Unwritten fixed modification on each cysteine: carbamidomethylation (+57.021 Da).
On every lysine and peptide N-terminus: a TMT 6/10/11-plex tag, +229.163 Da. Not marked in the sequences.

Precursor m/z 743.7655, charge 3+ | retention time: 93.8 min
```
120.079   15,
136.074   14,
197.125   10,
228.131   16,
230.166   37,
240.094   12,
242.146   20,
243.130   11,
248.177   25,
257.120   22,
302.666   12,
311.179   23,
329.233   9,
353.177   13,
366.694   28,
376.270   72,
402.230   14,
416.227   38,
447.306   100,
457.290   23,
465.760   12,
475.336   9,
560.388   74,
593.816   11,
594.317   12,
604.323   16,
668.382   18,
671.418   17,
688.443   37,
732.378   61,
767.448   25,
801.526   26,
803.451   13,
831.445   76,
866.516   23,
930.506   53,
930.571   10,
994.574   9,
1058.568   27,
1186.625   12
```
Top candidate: VQM[+15.9949]QVVQQLEIQLAK - 0.50; or VQM[+15.9949]QVVQQLELQLAK - 0.50
I/L variants: identical fragment masses.
Neutral mass: 2228.275 Da
Annotated peaks (best match): 376.270: y1; 447.306: y2; 560.388: y3; 688.443: y4; 801.526: y5; 930.571: y6; 329.233: b1; 457.290: b2; 604.323: b3; 732.378: b4; 831.445: b5; 930.506: b6; 1058.568: b7; 1186.625: b8; 671.418: y4-NH3; 668.382: b4-CH4SO; 767.448: b5-CH4SO; 866.516: b6-CH4SO; 994.574: b7-CH4SO; 803.451: a5; 228.131: internal QV; 242.146: internal QL; 243.130: internal LE; 257.120: internal QQ; 230.166: tag ion

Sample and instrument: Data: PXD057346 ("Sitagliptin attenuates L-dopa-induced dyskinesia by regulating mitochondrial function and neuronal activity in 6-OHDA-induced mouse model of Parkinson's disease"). The biological material was derived from Mus musculus. Conditions of this sample: run type: fraction series; material: striatum; mixed conditions: vehicle + L-dopa and sitagliptin + L-dopa; fraction: fraction 11. The proteins were cleaved with trypsin. Instrument: Orbitrap Exploris 240; fragmentation: HCD.